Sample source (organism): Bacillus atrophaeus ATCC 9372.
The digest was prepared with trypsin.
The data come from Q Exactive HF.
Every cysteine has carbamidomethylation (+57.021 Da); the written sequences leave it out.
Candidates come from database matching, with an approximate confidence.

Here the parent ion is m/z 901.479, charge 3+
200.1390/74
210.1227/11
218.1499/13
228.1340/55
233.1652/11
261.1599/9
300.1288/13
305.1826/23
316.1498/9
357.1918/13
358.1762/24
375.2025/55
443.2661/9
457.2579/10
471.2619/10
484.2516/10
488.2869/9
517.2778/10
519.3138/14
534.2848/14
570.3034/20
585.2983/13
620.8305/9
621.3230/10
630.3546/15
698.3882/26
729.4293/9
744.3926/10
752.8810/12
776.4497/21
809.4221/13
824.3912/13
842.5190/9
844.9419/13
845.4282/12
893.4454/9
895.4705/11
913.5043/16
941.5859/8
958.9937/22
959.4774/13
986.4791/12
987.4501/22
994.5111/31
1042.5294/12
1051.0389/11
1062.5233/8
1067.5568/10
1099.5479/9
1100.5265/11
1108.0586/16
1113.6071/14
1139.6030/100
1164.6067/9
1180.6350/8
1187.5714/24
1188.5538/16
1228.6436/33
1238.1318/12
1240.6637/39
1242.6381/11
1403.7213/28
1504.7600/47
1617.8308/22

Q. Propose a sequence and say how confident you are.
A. QVFLNLANNALTYTPEHGTVTISAK (prob. 0.99)

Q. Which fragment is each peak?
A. 218.15 is y2, 305.18 is y3, 519.31 is y5, 776.45 is y8, 913.50 is y9, 457.26 is y9++, 1139.60 is y11, 570.30 is y11++, 1240.66 is y12, 620.83 is y12++, 1403.72 is y13, 1504.76 is y14, 752.88 is y14++, 1617.83 is y15, 809.42 is y15++, 844.94 is y16++, 958.99 is y18++, 994.51 is y19++, 1051.04 is y20++, 1108.06 is y21++, 1164.61 is y22++, 1238.13 is y23++, 228.13 is b2, 375.20 is b3, 488.29 is b4, 893.45 is y17-NH3++, 1042.53 is y20-NH3++, 1099.55 is y21-NH3++, 210.12 is b2-H2O, 357.19 is b3-H2O, 358.18 is b3-NH3, 471.26 is b4-NH3, 585.30 is b5-NH3, 698.39 is b6-NH3, 1067.56 is b10-H2O, 1180.64 is b11-H2O, 200.14 is a2, 895.47 is precursor-H2O+++, 233.17 is internal-FL-CO, 261.16 is internal-FL, 300.13 is internal-ANN

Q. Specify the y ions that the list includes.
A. y2, y3, y5, y8, y9, y11, y12, y13, y14, y15, y16, y18, y19, y20, y21, y22 and y23.

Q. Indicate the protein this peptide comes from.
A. histidine kinase (BATR1942_12335, A0ABM5LZR2), residues 472 to 496.

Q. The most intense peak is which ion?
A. m/z 1139.6030 represents y11, namely the last 11 residues (PEHGTVTISAK), charge 1+.

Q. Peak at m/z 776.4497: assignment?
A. The signal at m/z 776.4497 is annotated y8: the last 8 residues (GTVTISAK), charge 1+.